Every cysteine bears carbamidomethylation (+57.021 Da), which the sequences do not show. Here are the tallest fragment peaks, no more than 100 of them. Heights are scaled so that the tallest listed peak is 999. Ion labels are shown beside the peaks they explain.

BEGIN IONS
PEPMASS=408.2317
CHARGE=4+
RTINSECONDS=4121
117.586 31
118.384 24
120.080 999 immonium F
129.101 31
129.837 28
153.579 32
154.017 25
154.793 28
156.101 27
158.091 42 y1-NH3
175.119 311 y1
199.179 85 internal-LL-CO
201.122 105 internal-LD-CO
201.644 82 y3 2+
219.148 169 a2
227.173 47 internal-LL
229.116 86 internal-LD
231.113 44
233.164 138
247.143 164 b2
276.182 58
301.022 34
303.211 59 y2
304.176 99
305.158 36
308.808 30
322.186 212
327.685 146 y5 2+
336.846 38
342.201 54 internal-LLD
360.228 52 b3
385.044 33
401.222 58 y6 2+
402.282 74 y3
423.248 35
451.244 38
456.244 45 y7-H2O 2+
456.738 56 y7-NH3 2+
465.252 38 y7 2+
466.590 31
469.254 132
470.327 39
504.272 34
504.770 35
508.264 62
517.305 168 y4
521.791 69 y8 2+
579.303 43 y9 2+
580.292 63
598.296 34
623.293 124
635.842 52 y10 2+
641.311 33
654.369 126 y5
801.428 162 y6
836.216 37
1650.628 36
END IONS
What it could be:
#1 VFLLDLQFHDVKR (99%)
PTMs: none | Molecular formula: C77H120N20O19 | Precursor mass error: -3.8 ppm | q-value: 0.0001 | From protein: Pup--protein ligase (pafA, A0A0K2GG80) | Location: 349-361 | Neutral mass: 1628.898 Da
Further peaks fit a co-eluting peptide: RFFGDEFFR, 3+, precursor 407.53. Ions: b2 304.18, y2 322.19, b3 451.24, y3 469.25, b4 508.26, y4 598.30, b5 623.29

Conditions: Taxonomy: Nitrospira moscoviensis. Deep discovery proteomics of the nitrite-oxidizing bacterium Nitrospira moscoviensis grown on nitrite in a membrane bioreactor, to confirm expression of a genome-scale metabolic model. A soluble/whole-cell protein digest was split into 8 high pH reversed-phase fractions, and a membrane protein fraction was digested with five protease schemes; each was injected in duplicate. Sample conditions: run type: fraction series; strain: M-1; genome: NZ_CP011801.1; material: cells; medium: NOB mineral salts medium with nitrite; setting: membrane bioreactor, steady state; extract: soluble protein fraction, high pH reversed-phase fractionated; fraction: high pH fraction 7. Proteins were cut into peptides with trypsin. Spectra were acquired on Q Exactive.